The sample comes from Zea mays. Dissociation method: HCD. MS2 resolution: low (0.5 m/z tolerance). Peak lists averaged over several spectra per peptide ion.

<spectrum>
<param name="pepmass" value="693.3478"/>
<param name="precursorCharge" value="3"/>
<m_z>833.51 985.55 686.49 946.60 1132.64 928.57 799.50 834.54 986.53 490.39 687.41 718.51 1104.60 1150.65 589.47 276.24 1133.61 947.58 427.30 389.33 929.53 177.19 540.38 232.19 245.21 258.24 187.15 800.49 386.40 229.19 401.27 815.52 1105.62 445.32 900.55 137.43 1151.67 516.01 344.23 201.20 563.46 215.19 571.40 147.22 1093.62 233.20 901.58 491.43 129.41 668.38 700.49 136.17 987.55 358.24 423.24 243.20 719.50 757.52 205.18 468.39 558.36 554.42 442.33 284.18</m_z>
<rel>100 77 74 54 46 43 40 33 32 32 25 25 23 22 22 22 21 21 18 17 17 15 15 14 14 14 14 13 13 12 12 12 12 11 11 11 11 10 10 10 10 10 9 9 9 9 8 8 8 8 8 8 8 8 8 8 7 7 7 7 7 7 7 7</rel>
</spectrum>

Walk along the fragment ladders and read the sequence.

Since the precursor at m/z 693.3478 has charge 3+, its neutral mass is 2077.022 Da.

y series, read from the C-terminus, starting from water plus a proton (19.018):
y1 147.22: +128.20 = K/Q
y2 276.24: +129.02 = E
y3 389.33: +113.09 = L/I
y4 490.39: +101.06 = T
y5 589.47: +99.08 = V
y6 718.51: +129.04 = E
y7 833.51: +115.00 = D
y8 946.60: +113.09 = L/I
y9 1093.62: +147.02 = F
y10 1150.65: +57.03 = G
Subtracting the last y ion from MH+: 927.38 = an unassigned stretch

Here is the b series, read from the N-terminus and starting from a proton (1.007):
b 442.33: +441.32 = an unassigned stretch
b 571.40: +129.07 = E
b 686.49: +115.09 = D
b 799.50: +113.01 = L/I
b 928.57: +129.07 = E
b 985.55: +56.98 = G
b 1132.64: +147.09 = F

What the steps support is [441.32 Da]EDLEGFLDEVTLE(K/Q); they leave the rest open. Read L as L or I.

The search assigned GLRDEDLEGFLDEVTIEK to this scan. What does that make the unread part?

441.32 Da is GLRD, whose residues add up to 441.234.
Total: 2077.022 Da calculated, 2077.022 Da from the precursor.

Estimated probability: 99%
Fragment assignments:
y1: 147.22
y2-H2O: 258.24
y2: 276.24
y3: 389.33
b4: 442.33
y4: 490.39
y4 iso1: 491.43
b5-NH3: 554.42
b5: 571.40
y5: 589.47
b6-H2O: 668.38
b6: 686.49
b6 iso1: 687.41
y6-H2O: 700.49
y6: 718.51
y6 iso1: 719.50
b7: 799.50
b7 iso1: 800.49
y7-H2O: 815.52
y7: 833.51
y7 iso1: 834.54
a8: 900.55
b8: 928.57
y8: 946.60
y8 iso1: 947.58
b9: 985.55
b9 iso1: 986.53
y9: 1093.62
b10: 1132.64
b10 iso1: 1133.61
y10: 1150.65
y10 iso1: 1151.67